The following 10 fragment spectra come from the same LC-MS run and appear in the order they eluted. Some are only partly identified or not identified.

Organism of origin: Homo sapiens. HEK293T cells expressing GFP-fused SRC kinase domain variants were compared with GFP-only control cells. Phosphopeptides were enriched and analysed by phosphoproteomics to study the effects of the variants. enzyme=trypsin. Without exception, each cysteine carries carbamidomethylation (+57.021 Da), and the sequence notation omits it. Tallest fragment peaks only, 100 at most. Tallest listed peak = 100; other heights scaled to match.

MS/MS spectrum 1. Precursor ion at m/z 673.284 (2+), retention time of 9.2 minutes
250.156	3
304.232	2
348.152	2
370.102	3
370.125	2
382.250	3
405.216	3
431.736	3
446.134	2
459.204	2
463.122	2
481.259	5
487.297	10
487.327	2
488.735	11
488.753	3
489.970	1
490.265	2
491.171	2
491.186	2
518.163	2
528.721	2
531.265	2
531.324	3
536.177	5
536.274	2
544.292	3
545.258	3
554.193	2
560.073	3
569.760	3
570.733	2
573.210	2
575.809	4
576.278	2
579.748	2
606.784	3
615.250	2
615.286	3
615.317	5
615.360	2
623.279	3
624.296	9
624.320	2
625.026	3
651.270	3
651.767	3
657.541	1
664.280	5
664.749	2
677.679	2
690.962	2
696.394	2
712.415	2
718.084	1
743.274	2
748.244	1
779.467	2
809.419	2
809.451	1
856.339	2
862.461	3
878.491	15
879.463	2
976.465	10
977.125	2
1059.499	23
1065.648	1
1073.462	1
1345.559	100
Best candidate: TST(+79.97)PS(+79.97)PQPSKR - 50%; else T(+79.97)STPS(+79.97)PQPSKR - 25%; else TS(+79.97)TPS(+79.97)PQPSKR - 20%
Localization is not certain.
Peak identities, taking the likeliest candidate:
- parent+, 1345.559
- y9-H3PO4+, 1059.499
- y8-H3PO4+, 878.491
- y8++, 488.735
- y4+, 487.297
- y8+, 976.465
- parent-H3PO4++, 624.296
- parent-H2O++, 664.280
- b5-H3PO4+, 536.177
- b3+, 370.102
- y9-NH3++, 570.733
- y5+, 615.360
- y6+, 712.415
- b10-H3PO4+, 1073.462

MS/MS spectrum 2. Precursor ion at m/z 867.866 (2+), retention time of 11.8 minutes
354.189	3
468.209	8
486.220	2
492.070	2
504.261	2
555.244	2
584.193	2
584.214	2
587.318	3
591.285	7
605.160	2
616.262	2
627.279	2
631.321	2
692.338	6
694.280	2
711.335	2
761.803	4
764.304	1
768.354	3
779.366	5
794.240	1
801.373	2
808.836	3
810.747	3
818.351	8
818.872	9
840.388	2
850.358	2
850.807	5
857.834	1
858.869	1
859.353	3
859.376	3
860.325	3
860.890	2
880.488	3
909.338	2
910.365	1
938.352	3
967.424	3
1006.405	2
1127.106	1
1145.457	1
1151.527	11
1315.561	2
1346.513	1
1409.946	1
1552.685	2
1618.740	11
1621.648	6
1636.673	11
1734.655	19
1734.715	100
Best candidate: LTDSS(+79.97)PSSTSTSNSQR - 60%; else LTDS(+79.97)SPSSTSTSNSQR - 20%; else LT(+79.97)DSSPSSTSTSNSQR - 5%
Localization is not certain.
Peak identities, taking the likeliest candidate:
- parent+, 1734.715
- y11+, 1151.527
- parent-H3PO4++, 818.872
- y5+, 591.285
- y15+, 1621.648
- y6+, 692.338
- y7+, 779.366
- b9-H2O+, 938.352
- parent-H2O++ 13C, 859.376
- parent-NH3++, 859.353
- b5+, 584.193
- y4+, 504.261
- b5-H3PO4+, 486.220
- y13-H2O++, 694.280
- parent-H2O++, 858.869

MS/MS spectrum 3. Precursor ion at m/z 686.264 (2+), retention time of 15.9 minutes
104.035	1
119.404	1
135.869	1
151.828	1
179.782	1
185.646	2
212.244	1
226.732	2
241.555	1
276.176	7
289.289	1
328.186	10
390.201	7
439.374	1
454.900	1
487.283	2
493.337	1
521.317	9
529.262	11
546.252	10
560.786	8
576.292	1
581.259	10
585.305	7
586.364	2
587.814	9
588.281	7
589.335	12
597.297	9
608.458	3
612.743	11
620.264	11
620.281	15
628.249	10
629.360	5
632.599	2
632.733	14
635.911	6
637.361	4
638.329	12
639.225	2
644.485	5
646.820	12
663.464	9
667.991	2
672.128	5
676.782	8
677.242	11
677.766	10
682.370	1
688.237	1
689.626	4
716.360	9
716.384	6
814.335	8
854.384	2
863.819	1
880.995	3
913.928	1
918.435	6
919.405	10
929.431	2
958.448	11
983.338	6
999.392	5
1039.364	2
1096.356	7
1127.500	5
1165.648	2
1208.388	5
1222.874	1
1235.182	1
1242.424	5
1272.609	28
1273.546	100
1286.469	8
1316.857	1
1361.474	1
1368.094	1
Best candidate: FKS(+79.97)DSGS(+79.97)LGDAK - 55%; else FKS(+79.97)DS(+79.97)GSLGDAK - 30%
Localization is not certain.
Peak identities, taking the likeliest candidate:
- y11++, 612.743
- parent-NH3++, 677.766
- y8-H3PO4+, 716.360
- y8+, 814.335
- b2+, 276.176
- y10+, 1096.356
- y4+, 390.201
- b11-NH3+, 1208.388
- b9+, 1039.364

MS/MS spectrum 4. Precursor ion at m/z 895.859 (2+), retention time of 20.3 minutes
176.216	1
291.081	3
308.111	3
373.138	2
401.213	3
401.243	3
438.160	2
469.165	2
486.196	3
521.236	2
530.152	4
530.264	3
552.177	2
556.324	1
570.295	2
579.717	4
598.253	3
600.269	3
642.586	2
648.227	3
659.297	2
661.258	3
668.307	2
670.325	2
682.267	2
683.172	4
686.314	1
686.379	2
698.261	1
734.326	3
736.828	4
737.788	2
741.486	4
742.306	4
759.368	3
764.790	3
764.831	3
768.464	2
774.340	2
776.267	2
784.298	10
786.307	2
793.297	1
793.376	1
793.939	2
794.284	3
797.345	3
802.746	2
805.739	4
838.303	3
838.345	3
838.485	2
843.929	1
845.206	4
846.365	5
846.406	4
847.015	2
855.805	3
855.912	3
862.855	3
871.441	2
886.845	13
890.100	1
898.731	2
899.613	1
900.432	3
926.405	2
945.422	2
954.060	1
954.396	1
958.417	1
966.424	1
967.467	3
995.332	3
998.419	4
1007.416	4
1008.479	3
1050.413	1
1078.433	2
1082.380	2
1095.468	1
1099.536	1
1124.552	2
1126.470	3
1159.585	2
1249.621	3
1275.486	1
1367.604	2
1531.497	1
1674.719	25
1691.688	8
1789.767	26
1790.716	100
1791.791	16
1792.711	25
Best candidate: FCQDNQTIS(+79.97)SEPER - 45%; else FCQDNQTISS(+79.97)EPER - 40%
Localization is not certain.
Peak identities, taking the likeliest candidate:
- parent+, 1790.716
- parent-H2O++, 886.845
- y6+, 784.298
- y12++, 742.306
- y8+, 998.419
- b8+, 1007.416
- y4+, 530.264
- y3+, 401.213
- y9+, 1126.470
- b2+, 308.111
- y8-H3PO4+, 900.432
- y5-NH3+, 600.269
- b6-NH3+, 776.267
- y6-H3PO4+, 686.314
- b6+, 793.297

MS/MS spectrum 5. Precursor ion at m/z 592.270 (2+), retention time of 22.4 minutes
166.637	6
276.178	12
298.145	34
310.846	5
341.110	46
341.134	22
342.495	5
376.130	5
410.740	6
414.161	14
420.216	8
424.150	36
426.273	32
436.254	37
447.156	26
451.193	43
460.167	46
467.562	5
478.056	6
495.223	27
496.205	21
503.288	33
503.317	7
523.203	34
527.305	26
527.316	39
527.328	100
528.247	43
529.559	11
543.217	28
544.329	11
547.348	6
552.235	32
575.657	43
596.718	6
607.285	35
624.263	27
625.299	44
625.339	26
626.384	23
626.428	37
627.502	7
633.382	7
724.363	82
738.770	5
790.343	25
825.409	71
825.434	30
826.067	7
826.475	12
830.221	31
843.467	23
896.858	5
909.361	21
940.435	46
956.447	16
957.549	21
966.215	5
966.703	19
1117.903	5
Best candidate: ENDTVTIS(+79.97)PK - 98%
Modified residues: phosphorylation on S8
Peak identities:
- y6+, 724.363
- y7+, 825.409
- b4+, 460.167
- b3-H2O+, 341.110
- y8+, 940.435
- y5+, 625.299
- y5-H3PO4+, 527.316
- y5-H2O+, 607.285
- y4-H3PO4+, 426.273
- y6-H3PO4+, 626.384

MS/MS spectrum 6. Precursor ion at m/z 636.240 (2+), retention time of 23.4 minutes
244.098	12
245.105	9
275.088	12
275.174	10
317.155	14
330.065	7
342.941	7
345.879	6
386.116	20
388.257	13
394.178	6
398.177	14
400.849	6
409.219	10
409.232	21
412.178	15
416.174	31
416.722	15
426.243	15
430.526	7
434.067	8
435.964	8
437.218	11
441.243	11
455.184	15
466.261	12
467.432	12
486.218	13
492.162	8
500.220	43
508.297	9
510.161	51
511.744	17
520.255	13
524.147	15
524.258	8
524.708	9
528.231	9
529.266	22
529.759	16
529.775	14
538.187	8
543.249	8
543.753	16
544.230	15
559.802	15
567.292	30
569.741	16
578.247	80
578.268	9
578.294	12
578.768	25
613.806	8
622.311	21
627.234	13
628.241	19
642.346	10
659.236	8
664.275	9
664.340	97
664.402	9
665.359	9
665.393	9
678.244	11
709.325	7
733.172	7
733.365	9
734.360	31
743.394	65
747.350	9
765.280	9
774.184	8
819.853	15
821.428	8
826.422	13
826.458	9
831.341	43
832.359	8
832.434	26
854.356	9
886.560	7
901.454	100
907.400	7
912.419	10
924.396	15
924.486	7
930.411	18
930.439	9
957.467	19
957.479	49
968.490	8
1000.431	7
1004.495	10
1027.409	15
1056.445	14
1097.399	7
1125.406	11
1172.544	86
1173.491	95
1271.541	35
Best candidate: SSS(+79.97)VS(+79.97)PSASFR - 45%; else S(+79.97)SSVS(+79.97)PSASFR - 40%; else SS(+79.97)SVS(+79.97)PSASFR - 10%
Localization is not certain.
Peak identities, taking the likeliest candidate:
- y6+, 664.340
- b5-H3PO4+, 510.161
- y9-H3PO4++, 500.220
- y7+, 831.341
- y7++, 416.174
- y5+, 567.292
- y8-H3PO4+, 832.434
- y8+, 930.411
- y8-H3PO4++, 416.722
- parent-H2O++, 627.234
- y3+, 409.219
- b8-H3PO4+, 765.280
- y7-H3PO4+, 733.365
- y9+, 1097.399

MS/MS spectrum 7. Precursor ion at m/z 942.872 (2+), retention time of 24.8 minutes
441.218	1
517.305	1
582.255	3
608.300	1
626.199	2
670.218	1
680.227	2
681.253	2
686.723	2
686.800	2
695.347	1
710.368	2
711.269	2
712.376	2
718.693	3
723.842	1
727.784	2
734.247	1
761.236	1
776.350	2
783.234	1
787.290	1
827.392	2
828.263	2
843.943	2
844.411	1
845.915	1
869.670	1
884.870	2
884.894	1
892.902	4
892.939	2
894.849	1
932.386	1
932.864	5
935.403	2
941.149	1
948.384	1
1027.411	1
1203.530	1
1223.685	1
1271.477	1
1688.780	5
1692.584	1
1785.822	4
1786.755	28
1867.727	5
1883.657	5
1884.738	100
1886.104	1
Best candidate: GGDVS(+79.97)PSPYSSSS(+79.97)WRR - 10%; else GGDVS(+79.97)PSPYSSS(+79.97)SWRR - 10%; else GGDVS(+79.97)PSPYSS(+79.97)SSWRR - 10%; else GGDVS(+79.97)PSPYS(+79.97)SSSWRR - 5%
Localization is not certain.
Peak identities, taking the likeliest candidate:
- parent+, 1884.738
- b7-H3PO4+, 582.255
- b7+, 680.227
- y11-NH3++, 686.800
- y3+, 517.305
- b15-H2O+, 1692.584

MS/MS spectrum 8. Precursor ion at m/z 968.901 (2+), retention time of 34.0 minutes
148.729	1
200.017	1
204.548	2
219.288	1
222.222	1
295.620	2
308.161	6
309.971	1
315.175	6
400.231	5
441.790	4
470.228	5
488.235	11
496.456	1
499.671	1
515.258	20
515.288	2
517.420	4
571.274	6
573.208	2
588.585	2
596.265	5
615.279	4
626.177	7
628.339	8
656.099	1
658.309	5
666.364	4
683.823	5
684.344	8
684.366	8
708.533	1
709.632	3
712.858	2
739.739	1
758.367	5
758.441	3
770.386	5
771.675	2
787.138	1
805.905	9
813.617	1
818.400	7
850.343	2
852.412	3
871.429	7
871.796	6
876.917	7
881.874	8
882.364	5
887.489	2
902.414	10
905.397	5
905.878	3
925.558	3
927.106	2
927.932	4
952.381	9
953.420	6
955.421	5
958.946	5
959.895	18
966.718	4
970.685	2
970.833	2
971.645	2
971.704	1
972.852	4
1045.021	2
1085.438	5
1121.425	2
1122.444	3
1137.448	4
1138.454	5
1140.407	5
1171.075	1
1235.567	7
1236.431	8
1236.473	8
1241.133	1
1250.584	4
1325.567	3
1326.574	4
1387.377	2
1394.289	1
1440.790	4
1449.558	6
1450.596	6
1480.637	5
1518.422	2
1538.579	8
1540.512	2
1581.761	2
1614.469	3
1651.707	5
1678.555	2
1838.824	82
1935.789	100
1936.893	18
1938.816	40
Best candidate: SSLAET(+79.97)LDSTGS(+79.97)LDPQR - 30%; else SSLAETLDS(+79.97)TGS(+79.97)LDPQR - 30%; else SSLAETLDS(+79.97)T(+79.97)GSLDPQR - 20%; else SSLAET(+79.97)LDST(+79.97)GSLDPQR - 10%
Localization is not certain.
Peak identities, taking the likeliest candidate:
- y4+, 515.258
- parent-H2O++, 959.895
- b5+, 488.235
- b7-H3PO4+, 684.366
- y15++, 881.874
- y5+, 628.339
- b6-H3PO4+, 571.274
- y8+, 953.420
- y12+, 1449.558
- y13-H3PO4+, 1480.637
- y10-NH3+, 1138.454
- y3+, 400.231
- b10+, 1085.438
- b5-H2O+, 470.228
- y10-H2O+, 1137.448

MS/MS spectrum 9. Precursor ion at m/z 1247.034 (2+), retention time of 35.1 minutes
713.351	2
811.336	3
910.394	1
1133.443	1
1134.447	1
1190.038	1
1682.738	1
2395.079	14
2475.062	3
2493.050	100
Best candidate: VKAS(+79.97)PITNDGEDEFVPS(+79.97)DGLDK - 55%; else VKASPIT(+79.97)NDGEDEFVPS(+79.97)DGLDK - 5%
Localization is not certain.
Peak identities, taking the likeliest candidate:
- parent+, 2493.050
- y7+, 811.336
- y7-H3PO4+, 713.351
- y8+, 910.394
- b15+, 1682.738
- y20++, 1133.443

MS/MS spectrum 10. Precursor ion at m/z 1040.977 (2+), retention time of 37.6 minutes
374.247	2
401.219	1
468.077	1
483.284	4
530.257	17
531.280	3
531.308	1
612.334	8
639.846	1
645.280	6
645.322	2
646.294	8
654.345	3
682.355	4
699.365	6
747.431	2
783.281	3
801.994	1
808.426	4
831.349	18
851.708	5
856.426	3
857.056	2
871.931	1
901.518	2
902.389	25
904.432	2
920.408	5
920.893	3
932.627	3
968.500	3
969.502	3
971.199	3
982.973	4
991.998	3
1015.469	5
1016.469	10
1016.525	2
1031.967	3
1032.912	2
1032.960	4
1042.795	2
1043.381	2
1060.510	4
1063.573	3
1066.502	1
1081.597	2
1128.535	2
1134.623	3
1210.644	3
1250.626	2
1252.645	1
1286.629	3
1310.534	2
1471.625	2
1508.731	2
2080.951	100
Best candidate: AAVQELSSS(+79.97)ILAGEDPEER - 55%; else AAVQELSS(+79.97)SILAGEDPEER - 40%
Localization is not certain.
Peak identities, taking the likeliest candidate:
- parent+, 2080.951
- y8+, 902.389
- y7+, 831.349
- y4+, 530.257
- b6+, 612.334
- y5+, 645.280
- b7+, 699.365
- y9+, 1015.469
- y16++, 920.408
- b10-H3PO4+ 13C, 969.502
- parent-H2O++, 1031.967
- b10-H3PO4+, 968.500
- parent-H3PO4++, 991.998
- y10+, 1128.535
- b11-H3PO4+, 1081.597
- b12+, 1250.626
- b10+, 1066.502